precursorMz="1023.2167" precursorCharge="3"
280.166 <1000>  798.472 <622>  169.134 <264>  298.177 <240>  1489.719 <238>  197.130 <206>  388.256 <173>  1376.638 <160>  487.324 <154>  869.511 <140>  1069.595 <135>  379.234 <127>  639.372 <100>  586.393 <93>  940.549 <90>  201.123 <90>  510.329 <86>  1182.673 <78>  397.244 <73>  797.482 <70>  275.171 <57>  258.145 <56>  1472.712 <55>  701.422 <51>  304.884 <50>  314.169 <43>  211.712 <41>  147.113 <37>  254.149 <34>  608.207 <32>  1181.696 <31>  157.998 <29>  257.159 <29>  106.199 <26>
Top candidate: IGMTQVFAENGDLIPVTVIEAAPN(+0.98)VVLQK [high, 90%]
Modified residues: deamidation on N24; Molecular formula: C138H227N33O43S; Theoretical neutral mass: 3066.6311 Da; Cleavages seen: 12 of 28; Taxon: Bacillus subtilis; Observed mass: 3066.628 Da
Explained peaks:
147.113: y1
275.171: y2
388.256: y3
487.324: y4
586.393: y5
701.422: y6
798.472: y7
869.511: y8
940.549: y9
1069.595: y10
1182.673: y11
1376.638: b13
257.159: y2-H2O
258.145: y2-NH3
1472.712: b14-NH3
169.134: int. PV-CO
197.130: int. PV
201.123: int. VT
280.166: int. PVT-H2O
298.177: int. PVT
314.169: int. IEA
397.244: int. PVTV
510.329: int. PVTVI
639.372: int. PVTVIE

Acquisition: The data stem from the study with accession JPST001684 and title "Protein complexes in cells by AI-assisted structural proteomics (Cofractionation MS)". The sample is from Bacillus subtilis subsp. subtilis str. 168. Recorded for this sample: strain: 168. The enzyme used for digestion was trypsin. Spectra were acquired on Q Exactive.